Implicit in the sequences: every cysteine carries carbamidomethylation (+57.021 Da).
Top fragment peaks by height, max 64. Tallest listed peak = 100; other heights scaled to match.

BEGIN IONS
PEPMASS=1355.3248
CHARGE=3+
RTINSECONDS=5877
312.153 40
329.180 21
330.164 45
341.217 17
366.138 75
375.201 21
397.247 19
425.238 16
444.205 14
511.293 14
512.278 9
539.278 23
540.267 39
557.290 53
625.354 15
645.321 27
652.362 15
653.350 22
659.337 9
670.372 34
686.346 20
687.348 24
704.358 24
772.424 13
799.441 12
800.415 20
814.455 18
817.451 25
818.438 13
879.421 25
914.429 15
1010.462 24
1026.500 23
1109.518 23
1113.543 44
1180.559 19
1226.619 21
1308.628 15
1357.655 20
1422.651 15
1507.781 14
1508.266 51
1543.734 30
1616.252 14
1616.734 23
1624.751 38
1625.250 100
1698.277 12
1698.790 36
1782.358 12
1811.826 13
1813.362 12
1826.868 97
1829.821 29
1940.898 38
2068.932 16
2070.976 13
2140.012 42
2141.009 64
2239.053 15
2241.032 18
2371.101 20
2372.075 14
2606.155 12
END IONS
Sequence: no confident match

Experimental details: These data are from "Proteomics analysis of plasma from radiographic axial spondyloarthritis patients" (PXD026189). Sample source (organism): Homo sapiens. Recorded for this sample: material: depleted plasma; treatment: adalimumab; clinical group: axial spondyloarthritis, responder. Digestion enzyme: trypsin. Measured on Q Exactive HF.